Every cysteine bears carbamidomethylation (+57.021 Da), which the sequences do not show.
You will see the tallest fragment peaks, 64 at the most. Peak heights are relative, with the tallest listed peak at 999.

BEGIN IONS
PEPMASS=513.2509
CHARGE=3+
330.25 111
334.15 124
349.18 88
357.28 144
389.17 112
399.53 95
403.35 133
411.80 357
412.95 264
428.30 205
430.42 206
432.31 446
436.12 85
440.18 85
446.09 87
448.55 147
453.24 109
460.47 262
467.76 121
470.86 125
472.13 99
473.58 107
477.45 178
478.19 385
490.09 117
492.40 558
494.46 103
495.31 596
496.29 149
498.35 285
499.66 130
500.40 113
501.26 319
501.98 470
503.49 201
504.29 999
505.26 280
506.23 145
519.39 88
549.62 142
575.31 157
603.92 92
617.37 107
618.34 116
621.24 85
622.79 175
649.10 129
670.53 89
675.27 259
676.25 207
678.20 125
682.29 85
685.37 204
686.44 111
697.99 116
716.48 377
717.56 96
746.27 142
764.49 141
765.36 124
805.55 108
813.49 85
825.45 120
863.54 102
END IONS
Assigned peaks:
y3: 389.17
y4: 504.29
y5: 618.34
y6: 675.27
y7 2+: 411.80
b3: 403.35
b4: 500.40
b6: 716.48
b7: 863.54
b7 2+: 432.31
b10 2+: 575.31
y4 13C: 505.26
b6 13C: 717.56
Best candidate: RFVPSEFGNDVDR, 0.99
PTMs: none
Theoretical neutral mass: 1536.7321 Da
Bond coverage: 7 of 12
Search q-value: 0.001

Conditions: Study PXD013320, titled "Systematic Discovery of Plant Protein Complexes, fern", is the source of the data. Organism(s): Ceratopteris richardii. Conditions of this sample: run type: fraction series; material: frond extract; extract: native extract, size exclusion chromatography. Proteins were digested with trypsin. Recorded on Orbitrap Fusion. Expect fragment mass errors of up to 0.5 m/z.